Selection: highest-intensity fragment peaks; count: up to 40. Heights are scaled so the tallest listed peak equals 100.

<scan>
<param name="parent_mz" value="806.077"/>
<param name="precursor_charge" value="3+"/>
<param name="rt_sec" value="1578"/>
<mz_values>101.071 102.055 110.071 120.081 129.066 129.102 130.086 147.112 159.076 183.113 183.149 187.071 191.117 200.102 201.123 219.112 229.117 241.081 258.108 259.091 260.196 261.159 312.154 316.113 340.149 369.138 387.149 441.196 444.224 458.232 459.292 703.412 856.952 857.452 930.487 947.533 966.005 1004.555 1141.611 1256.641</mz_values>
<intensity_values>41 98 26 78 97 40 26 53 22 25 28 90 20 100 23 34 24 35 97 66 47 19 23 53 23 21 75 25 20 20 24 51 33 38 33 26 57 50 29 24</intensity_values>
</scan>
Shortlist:
1. AGEEVAFLETIDHGPFPFAQLK [confident, 99%]
Molecular formula: C113H166N26O33 | Explained intensity: 92% | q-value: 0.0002 | Order not shown by the fragments: A1-G2, L8-I11, P15-F16, P17-F18, A19-Q20
Identified fragments: a2 = 101.071, imm E = 102.055, imm H = 110.071, imm F = 120.081, b2 = 129.066, y1-H2O = 129.102, y1-NH3 = 130.086, y1 = 147.112, GE-CO internal = 159.076, GE internal = 187.071, AF-CO internal = 191.117, AQ internal = 200.102, EV-CO internal = 201.123, AF internal = 219.112, EV internal = 229.117, EE-H2O internal = 241.081, b3 = 258.108, EE internal = 259.091, y2 = 260.196, FL internal = 261.159, GEE internal = 316.113, b4-H2O = 369.138, b4 = 387.149, PFAQ internal = 444.224, y4 = 459.292, y6 = 703.412, y15^2+ = 856.952, y15^2+ 13C = 857.452, y16^2+ = 930.487, y8 = 947.533, y17^2+ = 966.005, y9 = 1004.555, y10 = 1141.611, y11 = 1256.641

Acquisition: The digesting enzyme was trypsin. Run on Q Exactive HF, fragmented with HCD.